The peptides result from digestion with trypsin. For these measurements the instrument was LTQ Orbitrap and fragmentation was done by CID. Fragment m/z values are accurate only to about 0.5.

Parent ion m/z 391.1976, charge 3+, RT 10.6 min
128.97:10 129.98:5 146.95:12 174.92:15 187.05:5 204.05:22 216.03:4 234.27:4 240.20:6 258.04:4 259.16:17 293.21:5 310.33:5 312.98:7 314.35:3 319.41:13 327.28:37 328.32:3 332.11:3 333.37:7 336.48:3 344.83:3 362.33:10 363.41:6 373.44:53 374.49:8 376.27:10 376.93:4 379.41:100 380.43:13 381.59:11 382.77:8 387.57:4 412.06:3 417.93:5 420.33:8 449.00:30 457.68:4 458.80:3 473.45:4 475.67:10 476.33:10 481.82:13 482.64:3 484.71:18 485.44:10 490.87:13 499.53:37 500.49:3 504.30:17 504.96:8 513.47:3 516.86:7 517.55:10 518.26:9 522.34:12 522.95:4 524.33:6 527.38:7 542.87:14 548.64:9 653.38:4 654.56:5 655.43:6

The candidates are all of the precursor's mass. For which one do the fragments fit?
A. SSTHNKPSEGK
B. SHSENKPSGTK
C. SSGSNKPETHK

Chosen: A (SSTHNKPSEGK). Tally of matched b and y ions: 17 for A, 3 for B and 7 for C.

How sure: secure
Fragment assignments: {"y9^2": 499.53, "y8^2": 449.00, "y2": 204.05, "b9^2": 484.71, "y5^2": 259.16, "b10-H2O^2": 504.30, "b2": 174.92, "y10^2": 542.87, "y1 or a2": 146.95, "b9-H2O^2": 475.67, "y1-H2O": 128.97, "y10^3": 362.33, "b3-H2O": 258.04}